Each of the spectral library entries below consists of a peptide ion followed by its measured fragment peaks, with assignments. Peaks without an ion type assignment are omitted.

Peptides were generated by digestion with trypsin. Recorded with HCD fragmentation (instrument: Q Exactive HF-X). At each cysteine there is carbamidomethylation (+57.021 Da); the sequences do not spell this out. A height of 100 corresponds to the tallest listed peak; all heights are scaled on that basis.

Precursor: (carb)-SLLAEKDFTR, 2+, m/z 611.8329
[866.448,100] [y7]
[226.122,73] [b2-H2O]
[244.133,43] [b2]
[795.410,43] [y6]
[357.218,39] [b3]
[490.269,37] [y8^2+]
[603.322,37] [p-NH3^2+]
[979.531,30] [y8]
[666.366,29] [y5]
[433.729,28] [y7^2+]
[423.238,21] [y3]
[546.816,19] [y9^2+]
[120.083,18] [Imm-F]
[538.268,17] [y4]
[428.256,16] [b4]
[175.121,15] [y1]
Match probability: 90%